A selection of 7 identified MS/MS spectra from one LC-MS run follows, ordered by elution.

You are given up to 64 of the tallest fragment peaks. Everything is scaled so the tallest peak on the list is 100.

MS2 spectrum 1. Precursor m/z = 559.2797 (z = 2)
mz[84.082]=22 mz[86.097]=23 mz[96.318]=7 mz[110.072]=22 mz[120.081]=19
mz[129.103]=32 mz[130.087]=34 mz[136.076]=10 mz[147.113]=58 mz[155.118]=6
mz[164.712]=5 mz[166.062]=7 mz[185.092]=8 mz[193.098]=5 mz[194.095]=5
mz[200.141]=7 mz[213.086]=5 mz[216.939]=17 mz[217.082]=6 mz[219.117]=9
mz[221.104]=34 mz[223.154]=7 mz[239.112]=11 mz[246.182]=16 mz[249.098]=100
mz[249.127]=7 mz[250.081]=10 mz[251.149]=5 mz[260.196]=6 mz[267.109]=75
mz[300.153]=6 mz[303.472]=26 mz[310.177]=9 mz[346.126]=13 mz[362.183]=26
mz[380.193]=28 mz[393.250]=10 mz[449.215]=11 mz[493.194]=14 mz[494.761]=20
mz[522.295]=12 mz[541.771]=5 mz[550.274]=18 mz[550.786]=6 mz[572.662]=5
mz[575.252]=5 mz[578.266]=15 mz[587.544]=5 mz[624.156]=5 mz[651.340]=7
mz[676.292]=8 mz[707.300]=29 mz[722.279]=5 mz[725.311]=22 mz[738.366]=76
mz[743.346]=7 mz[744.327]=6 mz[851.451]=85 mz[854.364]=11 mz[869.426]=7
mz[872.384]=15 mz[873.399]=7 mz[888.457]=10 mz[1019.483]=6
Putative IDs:
  EHLSEEFVK	99%
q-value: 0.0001 | Observed mass: 1116.545 Da
Peak assignments: {"y1": 147.11, "y2": 246.18, "y3": 393.25, "y4": 522.30, "y5": 651.34, "y6": 738.37, "y7": 851.45, "y8++": 494.76, "b2": 267.11, "b3": 380.19, "b6": 725.31, "b7": 872.38, "y1-H2O": 129.10, "y1-NH3": 130.09, "b2-H2O": 249.10, "b3-H2O": 362.18, "b4-H2O": 449.22, "b5-H2O": 578.27, "b6-H2O": 707.30, "b7-H2O": 854.36, "a2": 239.11, "prec-H2O++": 550.27, "internal-SE": 217.08, "internal-HL-CO": 223.15, "internal-HL": 251.15, "internal-SEE": 346.13, "internal-SEEF": 493.19, "Imm-K-NH3": 84.08, "Imm-L/I": 86.10, "Imm-H": 110.07, "Imm-F": 120.08}

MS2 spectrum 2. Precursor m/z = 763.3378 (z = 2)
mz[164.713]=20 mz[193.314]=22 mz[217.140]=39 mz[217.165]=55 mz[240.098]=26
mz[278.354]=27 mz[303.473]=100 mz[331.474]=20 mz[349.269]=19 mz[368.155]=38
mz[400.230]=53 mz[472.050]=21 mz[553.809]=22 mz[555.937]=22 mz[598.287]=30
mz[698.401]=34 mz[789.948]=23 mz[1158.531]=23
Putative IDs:
  [Gln->pyro-Glu]-QQQFNNNASSNYK	90%
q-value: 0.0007 | Observed mass: 1524.661 Da
Peak assignments: {"y5": 598.29, "y10": 1158.53, "b2": 240.10, "b3": 368.16}

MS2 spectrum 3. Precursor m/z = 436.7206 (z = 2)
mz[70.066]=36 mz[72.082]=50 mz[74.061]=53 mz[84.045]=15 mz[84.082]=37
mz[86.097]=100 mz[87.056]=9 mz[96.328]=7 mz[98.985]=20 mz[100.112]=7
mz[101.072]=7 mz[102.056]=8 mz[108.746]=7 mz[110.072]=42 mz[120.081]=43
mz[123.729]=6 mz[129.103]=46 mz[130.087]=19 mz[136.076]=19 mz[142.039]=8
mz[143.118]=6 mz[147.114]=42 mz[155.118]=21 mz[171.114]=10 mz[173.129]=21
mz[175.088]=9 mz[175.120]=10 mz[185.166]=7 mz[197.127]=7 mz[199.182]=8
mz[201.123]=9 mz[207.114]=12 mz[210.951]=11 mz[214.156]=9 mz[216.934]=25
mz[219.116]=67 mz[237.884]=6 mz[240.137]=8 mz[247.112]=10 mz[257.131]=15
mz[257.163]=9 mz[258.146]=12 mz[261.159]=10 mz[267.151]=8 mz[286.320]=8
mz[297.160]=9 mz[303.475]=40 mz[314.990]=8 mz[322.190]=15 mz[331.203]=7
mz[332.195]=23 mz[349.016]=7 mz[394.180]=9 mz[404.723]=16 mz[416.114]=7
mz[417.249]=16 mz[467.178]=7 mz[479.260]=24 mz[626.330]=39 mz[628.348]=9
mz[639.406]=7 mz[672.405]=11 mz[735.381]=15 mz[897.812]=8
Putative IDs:
  M[Oxidation]VFFGQK	98%
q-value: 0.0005 | Observed mass: 871.427 Da
Peak assignments: {"y1": 147.11, "y3": 332.20, "y4": 479.26, "y4++": 240.14, "y5": 626.33, "b2": 247.11, "b3": 394.18, "y1-H2O": 129.10, "y1-NH3": 130.09, "y2-H2O": 257.16, "y2-NH3": 258.15, "a2": 219.12, "prec-CH4SO++": 404.72, "Imm-V": 72.08, "Imm-Q-NH3": 84.05, "Imm-K-NH3": 84.08, "Imm-Q": 101.07, "Imm-F": 120.08}

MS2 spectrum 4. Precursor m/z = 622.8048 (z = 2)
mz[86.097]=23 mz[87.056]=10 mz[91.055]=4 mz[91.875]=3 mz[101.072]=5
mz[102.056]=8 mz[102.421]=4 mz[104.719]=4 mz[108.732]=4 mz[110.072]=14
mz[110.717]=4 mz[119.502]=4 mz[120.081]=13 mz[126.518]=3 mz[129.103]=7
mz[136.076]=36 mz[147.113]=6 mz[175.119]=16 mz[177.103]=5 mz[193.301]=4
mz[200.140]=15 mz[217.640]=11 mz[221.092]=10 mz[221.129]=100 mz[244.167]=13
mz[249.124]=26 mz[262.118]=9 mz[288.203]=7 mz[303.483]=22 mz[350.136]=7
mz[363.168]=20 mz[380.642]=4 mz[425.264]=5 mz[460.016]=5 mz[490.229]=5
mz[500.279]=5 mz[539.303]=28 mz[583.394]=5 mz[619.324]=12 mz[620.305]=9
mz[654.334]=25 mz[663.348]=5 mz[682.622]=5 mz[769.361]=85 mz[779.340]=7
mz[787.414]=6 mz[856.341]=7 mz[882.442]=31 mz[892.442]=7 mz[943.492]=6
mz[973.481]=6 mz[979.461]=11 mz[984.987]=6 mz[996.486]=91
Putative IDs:
  TFNIDDNHLR	99%
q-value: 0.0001 | Observed mass: 1243.595 Da
Peak assignments: {"y1": 175.12, "y2": 288.20, "y3": 425.26, "y4": 539.30, "y5": 654.33, "y6": 769.36, "y7": 882.44, "y8": 996.49, "b2": 249.12, "b3": 363.17, "y8-NH3": 979.46, "y8-NH3++": 490.23, "a2": 221.13, "internal-FN": 262.12, "Imm-L/I": 86.10, "Imm-N": 87.06, "Imm-H": 110.07, "Imm-F": 120.08}

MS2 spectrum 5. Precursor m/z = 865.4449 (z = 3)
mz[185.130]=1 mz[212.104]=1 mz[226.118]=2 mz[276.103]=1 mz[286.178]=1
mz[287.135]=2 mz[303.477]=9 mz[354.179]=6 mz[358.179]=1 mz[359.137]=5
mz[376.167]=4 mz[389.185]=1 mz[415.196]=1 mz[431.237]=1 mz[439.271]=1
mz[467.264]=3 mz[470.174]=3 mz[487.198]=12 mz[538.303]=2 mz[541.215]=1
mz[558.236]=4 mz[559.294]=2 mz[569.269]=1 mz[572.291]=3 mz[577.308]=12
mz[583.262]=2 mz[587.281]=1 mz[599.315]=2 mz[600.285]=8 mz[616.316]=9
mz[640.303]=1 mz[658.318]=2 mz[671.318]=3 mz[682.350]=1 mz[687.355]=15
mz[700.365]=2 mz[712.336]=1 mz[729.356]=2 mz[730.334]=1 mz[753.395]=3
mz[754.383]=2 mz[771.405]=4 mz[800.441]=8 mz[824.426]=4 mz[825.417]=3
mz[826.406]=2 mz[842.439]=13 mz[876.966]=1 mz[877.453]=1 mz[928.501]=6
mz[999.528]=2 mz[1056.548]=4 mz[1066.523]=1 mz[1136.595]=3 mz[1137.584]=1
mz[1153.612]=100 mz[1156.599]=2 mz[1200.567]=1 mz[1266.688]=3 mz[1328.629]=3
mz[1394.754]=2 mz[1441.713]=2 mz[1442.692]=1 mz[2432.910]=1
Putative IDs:
  AITGQQTAAPNM[Oxidation]QIPGAQIAGGAQQR	99%
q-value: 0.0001 | Observed mass: 2593.313 Da
Peak assignments: {"y3": 431.24, "y5": 559.29, "y6": 616.32, "y7": 687.36, "y8": 800.44, "y9": 928.50, "y10": 999.53, "y11": 1056.55, "y12": 1153.61, "y12++": 577.31, "y13": 1266.69, "y14": 1394.75, "b2": 185.13, "b3": 286.18, "b6": 599.32, "b7": 700.37, "b8": 771.41, "b9": 842.44, "b12": 1200.57, "b13": 1328.63, "b14": 1441.71, "y12-NH3": 1136.60, "b7-H2O": 682.35, "b8-H2O": 753.40, "b8-NH3": 754.38, "b9-H2O": 824.43, "b9-NH3": 825.42, "internal-PN": 212.10, "internal-PGA": 226.12, "internal-M[Oxidation]Q": 276.10, "internal-TGQ": 287.14, "internal-AAPN": 354.18, "internal-PNM[Oxidation]": 359.14, "internal-M[Oxidation]QI": 389.19, "internal-TGQQ": 415.20, "internal-PGAQI": 467.26, "internal-PNM[Oxidation]Q": 487.20, "internal-PGAQIA": 538.30, "internal-PNM[Oxidation]QI": 600.29}

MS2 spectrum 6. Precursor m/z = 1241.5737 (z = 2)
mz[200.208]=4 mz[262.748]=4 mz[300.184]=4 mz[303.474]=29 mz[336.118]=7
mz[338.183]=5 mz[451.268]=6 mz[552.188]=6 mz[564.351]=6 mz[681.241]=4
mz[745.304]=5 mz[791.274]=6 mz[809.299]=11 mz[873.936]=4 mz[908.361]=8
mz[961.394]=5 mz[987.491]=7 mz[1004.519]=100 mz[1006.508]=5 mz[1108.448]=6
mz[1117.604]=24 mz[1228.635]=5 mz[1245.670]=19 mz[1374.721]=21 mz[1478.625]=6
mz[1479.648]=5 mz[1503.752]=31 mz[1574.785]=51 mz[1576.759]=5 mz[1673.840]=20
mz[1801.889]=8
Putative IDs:
  YGDESEQVAEEQLPNNDILYR	99%
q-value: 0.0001 | Observed mass: 2481.133 Da
Peak assignments: {"y2": 338.18, "y3": 451.27, "y4": 564.35, "y8": 1004.52, "y9": 1117.60, "y10": 1245.67, "y11": 1374.72, "y12": 1503.75, "y13": 1574.79, "y14": 1673.84, "y15": 1801.89, "b3": 336.12, "b5": 552.19, "b6": 681.24, "b7": 809.30, "b8": 908.36, "b10": 1108.45, "b13": 1478.63, "y8-NH3": 987.49, "y10-NH3": 1228.64, "b7-H2O": 791.27, "b9-H2O": 961.39}

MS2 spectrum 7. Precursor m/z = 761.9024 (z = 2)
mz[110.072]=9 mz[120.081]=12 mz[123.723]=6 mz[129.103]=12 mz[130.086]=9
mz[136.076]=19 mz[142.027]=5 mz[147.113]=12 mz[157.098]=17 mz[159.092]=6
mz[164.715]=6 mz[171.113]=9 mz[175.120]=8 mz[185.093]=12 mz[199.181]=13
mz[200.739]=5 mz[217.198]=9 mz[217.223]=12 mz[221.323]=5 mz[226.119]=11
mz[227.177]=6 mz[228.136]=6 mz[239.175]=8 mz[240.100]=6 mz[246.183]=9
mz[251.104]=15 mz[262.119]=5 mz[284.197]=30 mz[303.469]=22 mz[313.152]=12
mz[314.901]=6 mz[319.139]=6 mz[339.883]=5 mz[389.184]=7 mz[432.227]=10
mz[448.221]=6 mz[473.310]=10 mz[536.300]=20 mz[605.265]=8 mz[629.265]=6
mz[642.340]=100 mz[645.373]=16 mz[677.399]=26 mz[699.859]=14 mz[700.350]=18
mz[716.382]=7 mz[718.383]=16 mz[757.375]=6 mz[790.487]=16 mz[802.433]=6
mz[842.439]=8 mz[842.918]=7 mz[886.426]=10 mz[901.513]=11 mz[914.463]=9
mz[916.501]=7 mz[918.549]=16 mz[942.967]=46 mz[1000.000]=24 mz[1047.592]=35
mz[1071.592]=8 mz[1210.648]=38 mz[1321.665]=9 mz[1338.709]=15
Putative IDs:
  SPQYEQLGFNLVK	99%
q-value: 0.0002 | Observed mass: 1521.790 Da
Peak assignments: {"y1": 147.11, "y2": 246.18, "y4": 473.31, "y6": 677.40, "y7": 790.49, "y8": 918.55, "y9": 1047.59, "y10": 1210.65, "y11": 1338.71, "y12++": 718.38, "b2": 185.09, "b3": 313.15, "b5": 605.27, "y1-H2O": 129.10, "y1-NH3": 130.09, "y8-NH3": 901.51, "y11-NH3": 1321.67, "a2": 157.10, "internal-GFN": 319.14, "internal-PQY": 389.18, "internal-LGFN": 432.23, "Imm-F": 120.08, "Imm-Y": 136.08}

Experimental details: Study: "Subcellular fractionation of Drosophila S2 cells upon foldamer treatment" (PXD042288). Species sampled: Drosophila melanogaster. Cells were separated with a subcellular protein fractionation kit with an adapted MNase step, then digested by iST with SP3. Peptides were run on nanoLC C18 with a 50-min gradient and DDA on a Q Exactive HF or Orbitrap Exploris 480. Sample conditions: material: cultured cells; medium: Schneider's Drosophila medium; time: 48 h. The protease here was trypsin. Data were collected with HCD fragmentation on Q Exactive HF.